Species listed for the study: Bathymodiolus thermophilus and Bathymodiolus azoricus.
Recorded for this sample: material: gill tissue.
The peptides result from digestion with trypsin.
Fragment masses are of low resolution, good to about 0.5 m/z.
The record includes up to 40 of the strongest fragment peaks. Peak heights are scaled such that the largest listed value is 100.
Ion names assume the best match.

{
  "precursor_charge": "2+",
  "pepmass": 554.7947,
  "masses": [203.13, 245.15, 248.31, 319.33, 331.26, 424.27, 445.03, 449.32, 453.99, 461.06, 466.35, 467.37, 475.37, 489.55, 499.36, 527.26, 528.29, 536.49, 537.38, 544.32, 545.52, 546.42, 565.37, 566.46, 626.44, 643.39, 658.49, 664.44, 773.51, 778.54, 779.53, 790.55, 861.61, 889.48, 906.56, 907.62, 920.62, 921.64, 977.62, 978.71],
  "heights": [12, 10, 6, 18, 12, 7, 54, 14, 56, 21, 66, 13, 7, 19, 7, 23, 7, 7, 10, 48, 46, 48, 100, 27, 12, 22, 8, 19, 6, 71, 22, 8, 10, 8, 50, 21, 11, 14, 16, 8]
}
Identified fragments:
- 248.31: y2
- 319.33: y3
- 466.35: y4
- 565.37: y5
- 664.44: y6
- 778.54: y7
- 906.56: y8
- 453.99: y8²⁺
- 977.62: y9
- 489.55: y9²⁺
- 203.13: b2
- 331.26: b3
- 544.32: b5
- 643.39: b6
- 790.55: b7
- 861.61: b8
- 449.32: y4-NH3
- 889.48: y8-NH3
- 527.26: b5-NH3
- 626.44: b6-NH3
- 773.51: b7-NH3
- 467.37: y4 iso1
- 528.29: b5-NH3 iso1
- 566.46: y5 iso1
- 779.53: y7 iso1
- 907.62: y8 iso1
- 978.71: y9 iso1
First choice: MAQNVVFATK
Reliability: 99%
Mods: none | Formula: C49H81N13O14S | Monoisotopic mass: 1107.5747 Da | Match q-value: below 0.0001 | Measured neutral mass: 1107.575 Da | Order taken from the database: T9-K10